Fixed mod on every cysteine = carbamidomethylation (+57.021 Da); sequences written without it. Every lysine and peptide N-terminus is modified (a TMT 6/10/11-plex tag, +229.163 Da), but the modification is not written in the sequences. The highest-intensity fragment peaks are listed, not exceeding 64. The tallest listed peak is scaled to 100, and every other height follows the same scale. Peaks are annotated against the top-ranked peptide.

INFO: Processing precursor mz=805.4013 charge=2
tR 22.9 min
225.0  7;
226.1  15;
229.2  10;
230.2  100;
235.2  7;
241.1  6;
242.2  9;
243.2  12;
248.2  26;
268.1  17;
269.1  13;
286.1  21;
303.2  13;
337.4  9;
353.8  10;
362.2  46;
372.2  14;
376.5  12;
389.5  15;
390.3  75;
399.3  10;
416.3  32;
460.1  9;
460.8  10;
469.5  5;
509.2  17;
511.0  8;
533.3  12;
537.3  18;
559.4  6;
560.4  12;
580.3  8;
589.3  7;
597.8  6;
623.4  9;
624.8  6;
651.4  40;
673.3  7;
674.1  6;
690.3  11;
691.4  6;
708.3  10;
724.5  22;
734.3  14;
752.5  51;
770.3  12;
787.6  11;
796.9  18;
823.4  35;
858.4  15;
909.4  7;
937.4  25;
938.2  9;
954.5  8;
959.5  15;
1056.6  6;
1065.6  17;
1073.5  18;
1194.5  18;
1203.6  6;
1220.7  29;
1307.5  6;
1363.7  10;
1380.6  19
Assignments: 303.2 [y2 +QR], 416.3 [y3 +L], 673.3 [y5 +QE], 337.4 [y5 2+], 858.4 [y7 +AN], 959.5 [y8 +T], 1073.5 [y9 +N], 1220.7 [y10 +F], 390.3 [b1 +C], 537.3 [b2 +F], 651.4 [b3 +N], 752.5 [b4 +T], 823.4 [b5 +A], 937.4 [b6 +N], 1065.6 [b7 +Q], 1194.5 [b8 +E], 1307.5 [b9 +L], 286.1 [y2-NH3], 399.3 [y3-NH3], 1056.6 [y9-NH3], 1203.6 [y10-NH3], 734.3 [b4-H2O], 362.2 [a1], 509.2 [a2], 623.4 [a3], 909.4 [a6], 938.2 [b6 iso1]
Peptide: CFNTANQELQR (0.99)
Modifications: only the fixed ones
Monoisotopic mass: 1608.7881 Da
Share of listed intensity explained: 54%
Cleavages seen: 9 of 10
Protein's organism: Mus musculus
Observed mass: 1608.788 Da

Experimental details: The sample originates from Mus musculus. Protein digestion was performed with trypsin. Analysis was carried out on Orbitrap Eclipse. The fragment scans are low resolution (about ±0.5 m/z).